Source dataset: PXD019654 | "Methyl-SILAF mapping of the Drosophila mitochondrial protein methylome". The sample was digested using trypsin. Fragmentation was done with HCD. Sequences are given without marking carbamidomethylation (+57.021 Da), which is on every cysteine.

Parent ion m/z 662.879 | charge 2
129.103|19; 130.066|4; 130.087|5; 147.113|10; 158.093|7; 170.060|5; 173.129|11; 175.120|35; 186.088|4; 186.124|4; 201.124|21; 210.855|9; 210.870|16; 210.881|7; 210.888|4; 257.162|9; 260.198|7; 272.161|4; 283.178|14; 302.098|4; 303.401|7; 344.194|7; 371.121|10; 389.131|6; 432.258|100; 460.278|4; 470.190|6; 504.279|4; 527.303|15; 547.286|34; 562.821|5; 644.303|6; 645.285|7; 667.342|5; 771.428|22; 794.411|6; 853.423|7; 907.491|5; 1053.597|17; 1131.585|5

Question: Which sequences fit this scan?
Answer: {"SLAPGKPVDAEIK": 0.99}

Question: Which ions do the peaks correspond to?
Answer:
129.103 y1-18
130.087 y1-17
147.113 y1
173.129 a2
201.124 b2
260.198 y2
272.161 b3
283.178 int PGK
460.278 y4
527.303 y10^2+
562.821 y11^2+
771.428 y7
1053.597 y10